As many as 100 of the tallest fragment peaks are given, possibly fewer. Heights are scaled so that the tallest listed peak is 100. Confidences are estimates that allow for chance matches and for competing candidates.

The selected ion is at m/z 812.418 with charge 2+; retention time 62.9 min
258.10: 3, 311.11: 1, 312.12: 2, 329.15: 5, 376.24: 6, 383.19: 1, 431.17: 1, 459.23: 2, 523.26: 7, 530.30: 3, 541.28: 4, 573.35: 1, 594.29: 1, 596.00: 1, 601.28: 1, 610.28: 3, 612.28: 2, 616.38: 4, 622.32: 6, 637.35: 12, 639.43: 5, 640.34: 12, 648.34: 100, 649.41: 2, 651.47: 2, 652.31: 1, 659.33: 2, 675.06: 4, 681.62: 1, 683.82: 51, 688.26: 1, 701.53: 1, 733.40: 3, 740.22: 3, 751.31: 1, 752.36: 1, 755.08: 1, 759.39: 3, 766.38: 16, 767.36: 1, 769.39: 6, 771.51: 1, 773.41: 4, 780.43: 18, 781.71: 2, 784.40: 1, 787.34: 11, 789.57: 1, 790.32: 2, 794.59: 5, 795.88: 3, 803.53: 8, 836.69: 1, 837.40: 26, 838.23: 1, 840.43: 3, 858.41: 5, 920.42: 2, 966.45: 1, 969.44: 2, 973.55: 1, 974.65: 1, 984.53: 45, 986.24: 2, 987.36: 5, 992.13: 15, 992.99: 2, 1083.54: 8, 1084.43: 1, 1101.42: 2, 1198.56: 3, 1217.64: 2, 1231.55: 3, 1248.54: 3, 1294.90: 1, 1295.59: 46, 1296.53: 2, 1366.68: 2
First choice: TGVAPDVFAENM(ox)K(tmt)
Confidence: 99%
Alternative assignments: none
Share of listed intensity explained: 76%; Observed mass: 1622.821 Da; Residues the ladder does not order: T1-G2
Fragment matches: 376.24 -> y1+; 637.35 -> y3+; 766.38 -> y4+; 837.40 -> y5+; 984.53 -> y6+; 1083.54 -> y7+; 1198.56 -> y8+; 1295.59 -> y9+; 648.34 -> y9++; 683.82 -> y10++; 733.40 -> y11++; 258.10 -> b3+; 329.15 -> b4+; 541.28 -> b6+; 640.34 -> b7+; 787.34 -> b8+; 858.41 -> b9+; 987.36 -> b10+; 1101.42 -> b11+; 1248.54 -> b12+; 622.32 -> b7-H2O+; 769.39 -> b8-H2O+; 840.43 -> b9-H2O+; 1231.55 -> b12-NH3+; 612.28 -> a7+; 759.39 -> a8+; 803.53 -> parent-H2O++; 767.36 -> y4+ isotope; 838.23 -> y5+ isotope; 1296.53 -> y9+ isotope

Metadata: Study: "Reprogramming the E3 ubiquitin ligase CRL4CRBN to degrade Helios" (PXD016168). Organism of origin: Homo sapiens. Peptides were generated by digestion with trypsin. The peptide ions were fragmented by CID; the mass spectrometer was Orbitrap Fusion Lumos. Fragment masses are of low resolution, good to about 0.5 m/z.